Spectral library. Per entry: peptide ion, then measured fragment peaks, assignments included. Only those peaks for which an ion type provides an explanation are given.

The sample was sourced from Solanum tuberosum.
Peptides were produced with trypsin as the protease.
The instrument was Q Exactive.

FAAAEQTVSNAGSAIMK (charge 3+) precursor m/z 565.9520
120.081 = 3 <imm. F>
191.118 = 4 <a2>
202.082 = 1 <SN internal>
219.113 = 5 <b2>
240.098 = 1 <EQ-H2O internal>
258.108 = 1 <EQ internal>
272.124 = 1 <AAE internal>
278.153 = 5 <y2>
290.149 = 5 <b3>
343.161 = 1 <AAAE internal>
361.187 = 4 <b4>
391.237 = 5 <y3>
462.273 = 3 <y4>
490.229 = 8 <b5>
549.308 = 7 <y5>
590.291 = 2 <a6>
606.327 = 38 <y6>
618.288 = 9 <b6>
677.364 = 28 <y7>
701.323 = 22 <b7-H2O>
719.335 = 15 <b7>
774.380 = 7 <y8-NH3>
791.407 = 27 <y8>
861.414 = 23 <y9-NH3>
878.439 = 100 <y9>
977.506 = 16 <y10>
1078.553 = 11 <y11>
Reliability: 0.99

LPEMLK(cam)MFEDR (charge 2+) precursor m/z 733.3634
175.119 = 3 <y1>
183.149 = 2 <a2>
199.107 = 1 <PE-CO internal>
211.144 = 2 <b2>
227.102 = 5 <PE internal>
290.145 = 4 <y2>
340.186 = 5 <b3>
358.142 = 7 <PEM internal>
419.187 = 2 <y3>
441.709 = 2 <y6(2+)>
443.232 = 4 <a4>
471.226 = 7 <b4>
498.251 = 2 <y7(2+)>
556.316 = 3 <a5>
563.771 = 11 <y8(2+)>
566.255 = 10 <y4>
584.310 = 2 <b5>
619.288 = 5 <y9-H2O(2+)>
628.292 = 11 <y9(2+)>
656.343 = 3 <PEMLK(cam) internal>
667.811 = 3 <y10-H2O(2+)>
676.819 = 100 <y10(2+)>
697.295 = 35 <y5>
724.354 = 4 <p-H2O(2+)>
769.427 = 2 <b6>
787.383 = 3 <PEMLK(cam)M internal>
865.389 = 2 <y6-NH3>
882.412 = 58 <y6>
900.464 = 3 <b7>
995.496 = 51 <y7>
1126.536 = 68 <y8>
1237.564 = 7 <y9-H2O>
1255.579 = 84 <y9>
1352.630 = 28 <y10>
Reliability: 0.90